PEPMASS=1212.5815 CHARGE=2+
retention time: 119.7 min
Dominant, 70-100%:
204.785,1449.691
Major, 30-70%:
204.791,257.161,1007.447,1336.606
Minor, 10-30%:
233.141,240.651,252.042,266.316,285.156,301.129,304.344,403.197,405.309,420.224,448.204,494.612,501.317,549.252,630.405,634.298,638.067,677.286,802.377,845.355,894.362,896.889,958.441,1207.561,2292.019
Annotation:
mz,ion
448.20,y4
549.25,y5 +T
894.36,y8 +NC(cam)A
1007.45,y9 +L
1207.56,y11 +TV
1336.61,y12 +E
1449.69,y13 +L
285.16,b4
634.30,b6 +YW
845.36,b8-NH3
958.44,b9-NH3
257.16,a4
301.13,int WN
Peptide: GGGIYWNNILETVLNC(cam)ATDADK, probability 90%
Molecular formula: C105H162N28O36S
Mass error: +2.4 ppm
Intensity explained: 52%
Backbone bonds with an ion: 9 of 21
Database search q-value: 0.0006

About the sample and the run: Enzymatic digestion was performed using trypsin. MS instrument: Q Exactive.